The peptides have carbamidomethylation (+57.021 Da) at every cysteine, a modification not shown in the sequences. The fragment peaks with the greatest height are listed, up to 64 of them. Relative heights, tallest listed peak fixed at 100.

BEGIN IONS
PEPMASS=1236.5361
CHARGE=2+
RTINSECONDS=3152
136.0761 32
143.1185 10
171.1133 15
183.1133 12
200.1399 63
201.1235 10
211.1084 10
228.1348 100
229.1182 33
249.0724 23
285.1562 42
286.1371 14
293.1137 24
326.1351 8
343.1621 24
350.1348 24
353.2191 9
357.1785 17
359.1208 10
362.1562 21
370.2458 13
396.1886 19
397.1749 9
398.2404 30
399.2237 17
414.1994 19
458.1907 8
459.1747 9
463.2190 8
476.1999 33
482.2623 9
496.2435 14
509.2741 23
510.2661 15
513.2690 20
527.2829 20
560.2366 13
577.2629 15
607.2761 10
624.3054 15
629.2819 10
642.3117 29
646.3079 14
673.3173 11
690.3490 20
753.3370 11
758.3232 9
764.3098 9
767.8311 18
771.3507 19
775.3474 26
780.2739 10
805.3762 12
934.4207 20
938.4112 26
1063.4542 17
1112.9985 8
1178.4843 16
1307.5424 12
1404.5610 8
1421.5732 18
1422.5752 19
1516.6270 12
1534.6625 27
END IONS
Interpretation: LGLDAGDEYEDENLYEGLNLDD
Confidence: confident, 99%
Runners-up: none in contention
PTMs: none
Formula: C105H154N24O45
Calculated monoisotopic mass: 2471.0500 Da
Share of listed intensity explained: 76%
Bonds covered: 16 of 21
Organism: Homo sapiens
Matched peaks: y2 249.0724; y3 362.1562; y4 476.1999; y6 646.3079; y7 775.3474; y8 938.4112; b2 171.1133; b4 399.2237; b6 527.2829; b7 642.3117; b8 771.3507; b9 934.4207; b10 1063.4542; b11 1178.4843; b12 1307.5424; b13 1421.5732; b14 1534.6625; y4-H2O 458.1907; y4-NH3 459.1747; y6-NH3 629.2819; y7-NH3 758.3232; b6-H2O 509.2741; b7-H2O 624.3054; b8-H2O 753.3370; b13-NH3 1404.5610; a2 143.1185; internal-NL-CO 200.1399; internal-LD-CO 201.1235; internal-NL 228.1348; internal-LD 229.1182; internal-GLN 285.1562; internal-EY 293.1137; internal-NLD 343.1621; internal-YEG 350.1348; internal-ENL 357.1785; internal-DEN 359.1208; internal-GLNL 398.2404; internal-EGLN 414.1994; internal-LYEG 463.2190; imm Y 136.0761; b13 iso1 1422.5752

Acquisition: Species of origin: Homo sapiens. The experiment used HCD for fragmentation.